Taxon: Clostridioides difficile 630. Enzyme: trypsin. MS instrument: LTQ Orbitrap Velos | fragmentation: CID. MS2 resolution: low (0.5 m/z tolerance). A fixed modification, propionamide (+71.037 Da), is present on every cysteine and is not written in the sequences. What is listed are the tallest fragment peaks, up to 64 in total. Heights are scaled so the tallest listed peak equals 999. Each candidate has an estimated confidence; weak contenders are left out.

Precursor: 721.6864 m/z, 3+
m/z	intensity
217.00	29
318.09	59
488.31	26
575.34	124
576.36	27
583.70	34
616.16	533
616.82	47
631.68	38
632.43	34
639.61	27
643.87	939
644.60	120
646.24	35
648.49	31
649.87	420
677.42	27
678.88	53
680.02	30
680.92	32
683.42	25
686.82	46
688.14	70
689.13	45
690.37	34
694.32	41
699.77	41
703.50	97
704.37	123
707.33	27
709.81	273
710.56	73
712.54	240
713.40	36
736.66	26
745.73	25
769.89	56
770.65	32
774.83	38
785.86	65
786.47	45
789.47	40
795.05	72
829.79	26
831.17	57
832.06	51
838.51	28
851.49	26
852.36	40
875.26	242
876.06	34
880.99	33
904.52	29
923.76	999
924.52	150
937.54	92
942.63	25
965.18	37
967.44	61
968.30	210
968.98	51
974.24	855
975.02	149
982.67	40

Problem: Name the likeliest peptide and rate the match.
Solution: SETPPIYIKDDDDVSEALR
Match probability: 99%

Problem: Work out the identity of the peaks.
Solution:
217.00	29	b2
318.09	59	b3
488.31	26	y4
575.34	124	y5
576.36	27	y5 M+1
583.70	34	none
616.16	533	y16^3+
616.82	47	none
631.68	38	none
632.43	34	none
639.61	27	none
643.87	939	y17-H2O^3+
644.60	120	none
646.24	35	none
648.49	31	none
649.87	420	y17^3+
677.42	27	none
678.88	53	none
680.02	30	none
680.92	32	none
683.42	25	none
686.82	46	none
688.14	70	none
689.13	45	none
690.37	34	none
694.32	41	none
699.77	41	none
703.50	97	none
704.37	123	none
707.33	27	none
709.81	273	none
710.56	73	none
712.54	240	none
713.40	36	none
736.66	26	none
745.73	25	none
769.89	56	y13^2+
770.65	32	none
774.83	38	none
785.86	65	none
786.47	45	none
789.47	40	y7
795.05	72	b14^2+
829.79	26	none
831.17	57	none
832.06	51	none
838.51	28	b15^2+
851.49	26	none
852.36	40	none
875.26	242	y15^2+
876.06	34	none
880.99	33	none
904.52	29	y8
923.76	999	y16^2+
924.52	150	none
937.54	92	none
942.63	25	none
965.18	37	none
967.44	61	none
968.30	210	none
968.98	51	none
974.24	855	y17^2+
975.02	149	none
982.67	40	none

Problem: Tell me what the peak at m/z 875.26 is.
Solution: For m/z 875.26, the assignment is y15^2+: the last 15 residues (PIYIKDDDDVSEALR), charge 2+.